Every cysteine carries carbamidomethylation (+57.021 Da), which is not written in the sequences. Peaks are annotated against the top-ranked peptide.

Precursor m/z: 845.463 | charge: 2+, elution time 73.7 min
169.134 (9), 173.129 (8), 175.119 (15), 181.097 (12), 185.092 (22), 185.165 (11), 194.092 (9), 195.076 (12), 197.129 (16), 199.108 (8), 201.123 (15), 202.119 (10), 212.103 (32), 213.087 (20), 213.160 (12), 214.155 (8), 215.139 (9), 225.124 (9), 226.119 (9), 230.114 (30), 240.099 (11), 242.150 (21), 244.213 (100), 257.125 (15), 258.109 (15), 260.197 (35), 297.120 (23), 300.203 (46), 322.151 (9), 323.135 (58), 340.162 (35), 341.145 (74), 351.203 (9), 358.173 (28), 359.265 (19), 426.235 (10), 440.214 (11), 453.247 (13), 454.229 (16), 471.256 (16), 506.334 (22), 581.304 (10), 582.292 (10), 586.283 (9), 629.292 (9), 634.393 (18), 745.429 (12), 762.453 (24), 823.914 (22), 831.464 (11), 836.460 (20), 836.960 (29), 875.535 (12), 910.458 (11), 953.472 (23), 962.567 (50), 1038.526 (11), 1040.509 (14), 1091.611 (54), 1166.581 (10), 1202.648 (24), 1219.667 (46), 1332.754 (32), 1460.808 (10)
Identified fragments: 341.145 [b(3)-NH3+]; 1091.611 [y(9)+]; 962.567 [y(8)+]; 1219.667 [y(10)+]; 340.162 [b(3)-H2O+]; 260.197 [y(2)+]; 1332.754 [y(11)+]; 212.103 [b(2)-H2O+]; 230.114 [b(2)+]; 836.960 [precursor-H2O++ isotope]; 358.173 [b(3)+]; 762.453 [y(6)+]; 1202.648 [y(10)-NH3+]; 506.334 [y(4)+]; 242.150 [int. QL]; 836.460 [precursor-H2O++]; 213.087 [b(2)-NH3+]; 359.265 [y(3)+]; 634.393 [y(5)+]; 454.229 [b(4)-NH3+]; 471.256 [b(4)+]; 201.123 [int. SI]; 257.125 [int. QQ]; 258.109 [int. QE]; 453.247 [b(4)-H2O+]; 875.535 [y(7)+]; 745.429 [y(6)-NH3+]; 213.160 [int. VI]; 240.099 [int. QE-H2O]; 185.165 [int. VI-CO]; 1038.526 [b(9)-H2O+]; 910.458 [b(8)-H2O+]; 1460.808 [y(12)+]; 582.292 [b(5)-NH3+]; 202.119 [a(2)+]; 1166.581 [b(10)-H2O+]; 581.304 [b(5)-H2O+]; 173.129 [int. SI-CO]; 214.155 [int. QL-CO]
Possible identities:
1. QTQLQESIQQFVIK (almost certain)
Mods: none
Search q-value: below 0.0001
Source protein: Leucine-rich repeat containing protein (EHI_141380, C4LW23)
Residues: 3-16
Organism: Entamoeba histolytica
Order not fixed by the main ion series: Q1-T2, I13-K14

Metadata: Sampled organism(s): Entamoeba histolytica HM-1:IMSS. The sample: strain: HM-1:IMSS; material: trophozoites; genotype: empty vector (pEhEx-HA mock); treatment: DSP crosslinking; medium: BIS medium; extract: anti-HA co-immunoprecipitation eluate. The proteins were cleaved with trypsin. MS/MS acquired on Orbitrap Fusion Lumos.